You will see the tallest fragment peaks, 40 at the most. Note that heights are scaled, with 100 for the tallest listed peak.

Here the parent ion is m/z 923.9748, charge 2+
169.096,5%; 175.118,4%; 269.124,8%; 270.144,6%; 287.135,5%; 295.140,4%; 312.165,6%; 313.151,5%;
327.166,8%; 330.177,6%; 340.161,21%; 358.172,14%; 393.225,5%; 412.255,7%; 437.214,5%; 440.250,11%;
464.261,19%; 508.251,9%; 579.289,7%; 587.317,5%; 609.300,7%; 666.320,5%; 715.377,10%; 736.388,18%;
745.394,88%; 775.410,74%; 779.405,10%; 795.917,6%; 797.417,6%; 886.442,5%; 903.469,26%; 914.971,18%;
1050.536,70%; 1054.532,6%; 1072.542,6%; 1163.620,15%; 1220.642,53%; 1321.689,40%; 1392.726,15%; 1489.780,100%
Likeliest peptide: AAGGTPATGIFQPVDAFAR
Reliability: 99%
Modified residues: none | Molecular formula: C83H127N23O25 | Mass error: -1.2 ppm | Matched intensity: 95% | Neutral mass: 1845.935 Da | Residues whose order the peaks leave open: A1-G4, P13-V14, F17-A18
Assignments: 169.096 is internal PA; 175.118 is y1; 270.144 is internal TPA; 287.135 is internal AGGT; 313.151 is internal GGTP; 327.166 is internal GTPA; 330.177 is a5; 340.161 is b5-H2O; 358.172 is b5; 393.225 is y3; 437.214 is b6-H2O; 440.250 is internal PATGI; 464.261 is y4; 508.251 is b7-H2O; 579.289 is y5; 587.317 is internal PATGIF; 609.300 is b8-H2O; 666.320 is b9-H2O; 736.388 is y14-H2O²⁺; 745.394 is y14²⁺; 775.410 is y7; 779.405 is b10-H2O; 795.917 is y15²⁺; 797.417 is b10; 886.442 is y8-NH3; 903.469 is y8; 914.971 is p-H2O²⁺; 1050.536 is y9; 1054.532 is b12-H2O; 1072.542 is b12; 1163.620 is y10; 1220.642 is y11; 1321.689 is y12; 1392.726 is y13; 1489.780 is y14

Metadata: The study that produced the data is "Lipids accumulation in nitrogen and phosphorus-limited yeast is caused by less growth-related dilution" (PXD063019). Organisms in this study: Yarrowia lipolytica and Rhodotorula toruloides. Sample details: strain: IFO0880; material: cells; method: label-free data-dependent acquisition, Orbitrap Fusion Lumos. Digested with trypsin. MS/MS fragmentation: HCD.